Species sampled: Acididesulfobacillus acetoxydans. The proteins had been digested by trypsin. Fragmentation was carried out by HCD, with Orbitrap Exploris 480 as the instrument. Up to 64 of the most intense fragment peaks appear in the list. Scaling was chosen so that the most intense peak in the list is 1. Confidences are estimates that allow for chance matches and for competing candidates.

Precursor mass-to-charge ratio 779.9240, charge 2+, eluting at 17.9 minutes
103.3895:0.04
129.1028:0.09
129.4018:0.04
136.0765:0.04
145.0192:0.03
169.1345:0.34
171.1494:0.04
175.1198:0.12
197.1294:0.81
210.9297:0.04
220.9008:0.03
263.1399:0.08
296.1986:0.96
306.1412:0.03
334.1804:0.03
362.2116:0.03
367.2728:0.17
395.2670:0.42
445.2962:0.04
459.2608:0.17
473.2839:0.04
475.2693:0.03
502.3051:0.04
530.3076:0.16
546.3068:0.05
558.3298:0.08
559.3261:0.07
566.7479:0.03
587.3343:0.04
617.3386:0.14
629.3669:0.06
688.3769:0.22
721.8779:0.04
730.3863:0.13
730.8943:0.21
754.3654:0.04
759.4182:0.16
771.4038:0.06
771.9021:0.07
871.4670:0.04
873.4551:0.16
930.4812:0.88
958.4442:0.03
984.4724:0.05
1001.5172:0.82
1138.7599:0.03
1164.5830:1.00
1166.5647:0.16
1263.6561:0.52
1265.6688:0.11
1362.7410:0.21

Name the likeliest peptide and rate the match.
VPVVYAGNAAAANSVR (0.99)

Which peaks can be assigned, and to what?
136.0765 Y immonium; 169.1345 a2; 175.1198 y1; 197.1294 b2; 263.1399 int. VY; 296.1986 b3; 334.1804 int. VYA; 362.2116 int. VVY; 367.2728 a4; 395.2670 b4; 459.2608 int. PVVY; 475.2693 y4; 546.3068 y5; 558.3298 b5; 617.3386 y6; 629.3669 b6; 688.3769 y7; 721.8779 y15-NH3^2; 730.3863 y15^2; 730.8943 y15^2 isotope; 759.4182 y8; 771.4038 p-NH3^2; 771.9021 p-NH3^2 isotope; 871.4670 b9; 873.4551 y9; 930.4812 y10; 1001.5172 y11; 1164.5830 y12; 1263.6561 y13

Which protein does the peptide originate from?
Protein MutL (DEACI_0851, A0A8S0W6W6), residues 167 to 182.